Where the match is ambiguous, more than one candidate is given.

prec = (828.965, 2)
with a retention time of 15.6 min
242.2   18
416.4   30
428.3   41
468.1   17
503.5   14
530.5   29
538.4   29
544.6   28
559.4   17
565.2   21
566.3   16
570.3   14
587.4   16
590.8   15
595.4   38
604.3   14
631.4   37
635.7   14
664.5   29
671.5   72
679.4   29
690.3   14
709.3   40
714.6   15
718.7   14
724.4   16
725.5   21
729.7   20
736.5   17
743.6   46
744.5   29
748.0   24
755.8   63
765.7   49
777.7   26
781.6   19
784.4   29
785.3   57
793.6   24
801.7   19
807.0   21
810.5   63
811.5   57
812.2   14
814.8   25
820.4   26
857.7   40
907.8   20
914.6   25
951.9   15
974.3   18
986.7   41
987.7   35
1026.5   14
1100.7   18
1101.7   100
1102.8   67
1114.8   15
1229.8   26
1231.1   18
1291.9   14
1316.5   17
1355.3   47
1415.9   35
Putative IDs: {"[Carbamidomethyl]-LAGEKDELLSQIRK": "likely"}
Peak annotations: y9 1101.7 | b6 671.5 | y9 M+1 1102.8 | b4 428.3 | y8 986.7 | y7 857.7 | y5 631.4 | y12 1415.9 | y3 416.4 | y6 744.5 | b5-H2O 538.4 | y4 544.6 | y10 1229.8 | b2 242.2 | b9 1026.5

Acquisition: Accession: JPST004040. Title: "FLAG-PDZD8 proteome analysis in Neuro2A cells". Species sampled: Mus musculus. enzyme=trypsin. Run on LTQ Orbitrap, fragmented with CID. Fragment tolerance: 0.5 m/z.